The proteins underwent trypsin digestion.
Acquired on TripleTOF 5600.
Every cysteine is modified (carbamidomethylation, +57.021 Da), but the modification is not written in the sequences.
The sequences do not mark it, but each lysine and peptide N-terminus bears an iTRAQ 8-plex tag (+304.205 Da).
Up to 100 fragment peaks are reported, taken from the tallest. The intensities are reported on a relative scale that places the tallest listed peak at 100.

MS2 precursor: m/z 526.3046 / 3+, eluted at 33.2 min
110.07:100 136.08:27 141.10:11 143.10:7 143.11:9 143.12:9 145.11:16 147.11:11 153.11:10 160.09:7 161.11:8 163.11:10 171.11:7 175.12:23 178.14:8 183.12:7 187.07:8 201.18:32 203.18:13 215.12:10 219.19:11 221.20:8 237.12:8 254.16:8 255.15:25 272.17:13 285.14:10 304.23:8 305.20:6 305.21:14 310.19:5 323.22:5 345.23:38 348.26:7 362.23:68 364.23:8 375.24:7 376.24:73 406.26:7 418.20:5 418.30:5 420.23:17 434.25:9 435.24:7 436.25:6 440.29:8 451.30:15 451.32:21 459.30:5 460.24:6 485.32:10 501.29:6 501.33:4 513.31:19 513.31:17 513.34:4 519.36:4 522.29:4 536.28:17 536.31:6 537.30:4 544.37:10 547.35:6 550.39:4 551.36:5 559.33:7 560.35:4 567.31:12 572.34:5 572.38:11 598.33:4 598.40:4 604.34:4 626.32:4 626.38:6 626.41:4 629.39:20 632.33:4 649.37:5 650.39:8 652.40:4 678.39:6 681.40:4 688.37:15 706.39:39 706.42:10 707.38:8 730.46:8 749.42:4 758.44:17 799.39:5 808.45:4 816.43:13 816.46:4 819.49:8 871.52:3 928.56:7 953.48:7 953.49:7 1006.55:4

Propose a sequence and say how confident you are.
GPLGELGLTYPR
ID confidence: 0.99

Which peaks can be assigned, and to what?
136.08 → immonium Y
255.15 → y_2-NH3
272.17 → y_2
305.21 → whole tag
362.23 → b_1
418.20 → y_3-NH3
435.24 → y_3
536.28 → y_4
544.37 → a_3
572.38 → b_3
629.39 → b_4
632.33 → y_5-NH3
649.37 → y_5
688.37 → y_6-H2O
706.39 → y_6
758.44 → b_5
819.49 → y_7
871.52 → b_6
928.56 → b_7

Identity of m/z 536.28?
m/z 536.28 represents y_4, namely the last 4 residues (TYPR), charge 1+.

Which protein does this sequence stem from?
Large ribosomal subunit protein uL6c (Ahy_B02g060422, A0A445AIG8), residues 75 to 86.

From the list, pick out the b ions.
b1, b3, b4, b5, b6 and b7.

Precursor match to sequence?
With a calculated m/z of 526.3049, the error comes to -0.5 ppm.